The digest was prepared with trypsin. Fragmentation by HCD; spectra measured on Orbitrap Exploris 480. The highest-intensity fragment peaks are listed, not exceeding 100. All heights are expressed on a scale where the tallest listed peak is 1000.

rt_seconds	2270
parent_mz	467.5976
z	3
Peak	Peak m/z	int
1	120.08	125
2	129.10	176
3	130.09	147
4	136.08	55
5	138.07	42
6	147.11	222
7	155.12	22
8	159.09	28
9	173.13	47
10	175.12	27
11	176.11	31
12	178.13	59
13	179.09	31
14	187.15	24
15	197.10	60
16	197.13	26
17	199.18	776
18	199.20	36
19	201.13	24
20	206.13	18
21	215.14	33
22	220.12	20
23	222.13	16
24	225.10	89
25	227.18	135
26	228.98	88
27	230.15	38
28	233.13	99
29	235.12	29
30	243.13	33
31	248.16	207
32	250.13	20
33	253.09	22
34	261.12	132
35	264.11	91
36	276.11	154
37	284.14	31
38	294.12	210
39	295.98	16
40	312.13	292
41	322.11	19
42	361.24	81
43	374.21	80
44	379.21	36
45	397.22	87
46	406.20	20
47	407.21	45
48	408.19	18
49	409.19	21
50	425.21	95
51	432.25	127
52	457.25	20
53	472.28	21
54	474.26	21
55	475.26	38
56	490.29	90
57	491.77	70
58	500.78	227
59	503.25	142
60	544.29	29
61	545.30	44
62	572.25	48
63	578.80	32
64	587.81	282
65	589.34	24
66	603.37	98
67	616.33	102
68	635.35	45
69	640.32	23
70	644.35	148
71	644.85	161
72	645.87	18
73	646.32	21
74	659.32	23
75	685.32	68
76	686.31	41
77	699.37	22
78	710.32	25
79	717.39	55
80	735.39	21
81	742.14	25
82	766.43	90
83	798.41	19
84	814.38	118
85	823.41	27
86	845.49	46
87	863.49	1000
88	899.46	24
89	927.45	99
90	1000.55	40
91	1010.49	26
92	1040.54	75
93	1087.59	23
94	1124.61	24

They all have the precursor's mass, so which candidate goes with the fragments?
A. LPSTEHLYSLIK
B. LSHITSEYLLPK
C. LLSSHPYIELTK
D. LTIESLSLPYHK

Select C (LLSSHPYIELTK). Totals of matched b and y ions: 3 for A, 3 for B, 18 for C and 4 for D.

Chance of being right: 0.99
Explained peaks: 863.49 -> y7, 199.18 -> a2, 312.13 -> SSH internal, 587.81 -> y10++, 500.78 -> y8++, 147.11 -> y1, 294.12 -> SSH-H2O internal, 248.16 -> y2, 129.10 -> y1-H2O, 644.85 -> y11++ isotope, 644.35 -> y11++, 130.09 -> y1-NH3, 503.25 -> PYIE internal, 227.18 -> b2, 261.12 -> PY internal, 432.25 -> y7++, 616.33 -> PYIEL internal, 233.13 -> PY-CO internal, 603.37 -> y5, 425.21 -> LSSH internal, 490.29 -> y4, 766.43 -> y6, 225.10 -> SH internal, 361.24 -> y3, 374.21 -> PYI internal, 1040.54 -> b9, 491.77 -> y8-H2O++, 197.10 -> SH-CO internal, 136.08 -> Imm-Y, 173.13 -> LS-CO internal, 635.35 -> b6, 1000.55 -> y8, 230.15 -> y2-H2O, 243.13 -> IE internal, 215.14 -> LT internal, 578.80 -> y10-H2O++, 544.29 -> y9++, 235.12 -> HP internal, 187.15 -> LT-CO internal, 201.13 -> LS internal, 1087.59 -> y9, 472.28 -> y4-H2O, 406.20 -> YIE internal, 798.41 -> b7